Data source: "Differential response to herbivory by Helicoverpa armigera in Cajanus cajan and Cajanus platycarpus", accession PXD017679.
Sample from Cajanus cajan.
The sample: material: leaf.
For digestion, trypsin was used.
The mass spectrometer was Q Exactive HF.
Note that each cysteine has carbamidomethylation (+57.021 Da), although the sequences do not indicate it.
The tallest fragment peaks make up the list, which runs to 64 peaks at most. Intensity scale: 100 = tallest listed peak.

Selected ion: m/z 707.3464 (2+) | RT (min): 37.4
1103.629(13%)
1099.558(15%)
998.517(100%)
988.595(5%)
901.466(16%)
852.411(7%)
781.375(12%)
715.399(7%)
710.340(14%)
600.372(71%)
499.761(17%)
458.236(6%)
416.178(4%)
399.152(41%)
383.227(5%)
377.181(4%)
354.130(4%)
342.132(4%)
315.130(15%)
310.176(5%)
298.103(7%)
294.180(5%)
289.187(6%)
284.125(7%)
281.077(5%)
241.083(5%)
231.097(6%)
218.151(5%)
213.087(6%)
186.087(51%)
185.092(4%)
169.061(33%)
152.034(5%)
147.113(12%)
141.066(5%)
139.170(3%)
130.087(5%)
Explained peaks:
y1	147.113
y2	218.151
y3	289.187
y6	600.372
y7	715.399
y9	901.466
y10	998.517
y10^2+	499.761
y11	1099.558
b2	186.087
b3	315.130
b4	416.178
y1-NH3	130.087
b2-NH3	169.061
b3-NH3	298.103
b4-NH3	399.152
int. DP-CO	185.092
int. DP	213.087
int. ET	231.097
int. PGE	284.125
int. EDP	342.132
int. PTLA	383.227
Proposed sequence: GQETPGEDPTLAAK
Match confidence: confident
Modified residues: none
Chemical formula: C59H96N16O24
Mass error: -0.1 ppm
Matched intensity: 81%
Cleavages seen: 9 of 13
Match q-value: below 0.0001
Protein match: Beta-D-xylosidase 1 (KK1_031084, A0A151RXL7)
Taxon: Cajanus cajan
Measured neutral mass: 1412.678 Da